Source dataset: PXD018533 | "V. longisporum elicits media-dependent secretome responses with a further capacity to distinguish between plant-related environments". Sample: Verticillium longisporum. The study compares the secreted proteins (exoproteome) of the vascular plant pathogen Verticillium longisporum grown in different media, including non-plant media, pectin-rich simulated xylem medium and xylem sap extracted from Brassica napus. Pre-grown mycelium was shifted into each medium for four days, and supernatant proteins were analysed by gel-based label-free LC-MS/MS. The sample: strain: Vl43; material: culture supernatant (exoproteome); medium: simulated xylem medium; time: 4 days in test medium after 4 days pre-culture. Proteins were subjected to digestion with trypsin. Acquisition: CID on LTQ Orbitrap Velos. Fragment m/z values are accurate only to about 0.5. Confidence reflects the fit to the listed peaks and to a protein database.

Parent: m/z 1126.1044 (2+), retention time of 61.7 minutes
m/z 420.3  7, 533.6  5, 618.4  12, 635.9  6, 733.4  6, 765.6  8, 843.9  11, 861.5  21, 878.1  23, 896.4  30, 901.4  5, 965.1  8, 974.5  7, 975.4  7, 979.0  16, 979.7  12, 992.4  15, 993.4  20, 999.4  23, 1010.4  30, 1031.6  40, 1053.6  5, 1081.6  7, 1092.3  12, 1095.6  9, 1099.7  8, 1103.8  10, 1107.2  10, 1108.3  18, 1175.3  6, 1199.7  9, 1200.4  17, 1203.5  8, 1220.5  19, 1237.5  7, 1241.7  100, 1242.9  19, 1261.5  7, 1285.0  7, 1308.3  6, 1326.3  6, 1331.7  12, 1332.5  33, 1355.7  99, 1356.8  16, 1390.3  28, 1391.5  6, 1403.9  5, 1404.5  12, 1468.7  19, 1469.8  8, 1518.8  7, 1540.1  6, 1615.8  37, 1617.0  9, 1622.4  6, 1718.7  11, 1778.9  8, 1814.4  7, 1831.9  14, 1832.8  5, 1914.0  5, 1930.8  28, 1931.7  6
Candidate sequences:
#1 AGGEASYFINPIGIQSLIVSSK (prob. 0.99)
PTMs: none | Share of listed intensity explained: 57% | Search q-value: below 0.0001 | Protein: J domain-containing protein (BN1723_016110, A0A0G4N8R3) | Protein positions: 721-742 | Precursor neutral mass: 2250.194 Da
Ion assignments: y12 at 1241.7, y13 at 1355.7, y10 at 1031.6, y15 at 1615.8, b10 at 1010.4, b9 at 896.4, y8 at 861.5, b10-NH3 at 993.4, b12 at 1220.5, y12+i at 1242.9, y14 at 1468.7, y13+i at 1356.8, b10-H2O at 992.4, b18 at 1831.9, b17 at 1718.7, y15+i at 1617.0, b12-NH3 at 1203.5, y14+i at 1469.8, y16 at 1778.9, y9 at 974.5, b15 at 1518.8, y4 at 420.3, y21-H2O²⁺ at 1081.6, y7 at 733.4, b19-NH3 at 1914.0, b18+i at 1832.8